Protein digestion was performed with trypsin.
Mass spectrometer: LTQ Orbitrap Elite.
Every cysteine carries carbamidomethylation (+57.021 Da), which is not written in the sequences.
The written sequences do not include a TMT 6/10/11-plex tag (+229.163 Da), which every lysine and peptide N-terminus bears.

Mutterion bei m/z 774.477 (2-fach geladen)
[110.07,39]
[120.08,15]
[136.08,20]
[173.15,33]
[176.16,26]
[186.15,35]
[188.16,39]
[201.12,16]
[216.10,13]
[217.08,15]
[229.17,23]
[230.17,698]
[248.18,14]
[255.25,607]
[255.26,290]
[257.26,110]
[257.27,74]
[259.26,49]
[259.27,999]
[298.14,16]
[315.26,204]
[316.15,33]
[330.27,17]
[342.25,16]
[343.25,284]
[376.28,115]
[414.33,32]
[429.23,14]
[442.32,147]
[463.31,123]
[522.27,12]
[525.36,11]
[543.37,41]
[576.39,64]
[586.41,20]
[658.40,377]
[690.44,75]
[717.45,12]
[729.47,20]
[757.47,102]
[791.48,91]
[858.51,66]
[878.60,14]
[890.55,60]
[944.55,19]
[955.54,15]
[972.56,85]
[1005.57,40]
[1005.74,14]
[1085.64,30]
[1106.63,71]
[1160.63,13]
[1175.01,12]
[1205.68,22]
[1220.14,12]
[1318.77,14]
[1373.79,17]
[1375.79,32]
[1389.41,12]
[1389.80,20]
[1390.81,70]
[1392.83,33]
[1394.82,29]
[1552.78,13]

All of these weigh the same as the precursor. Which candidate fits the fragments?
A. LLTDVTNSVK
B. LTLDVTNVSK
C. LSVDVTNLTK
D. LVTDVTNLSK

The answer is D. Count the b and y ions that match: 3 for A, 5 for B, 3 for C and 16 for D.

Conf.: confident
Labelled peaks: 230.17 intact tag, 658.40 b4, 343.25 b1, 315.26 a1, 442.32 b2, 463.31 y2, 376.28 y1, 757.47 b5, 791.48 y5, 972.56 b7, 690.44 y4, 1106.63 y8, 858.51 b6, 576.39 y3, 890.55 y6, 543.37 b3, 1005.57 y7, 316.15 internal VTD, 414.33 a2, 1085.64 b8, 729.47 a5, 298.14 internal VTD-18, 525.36 b3-18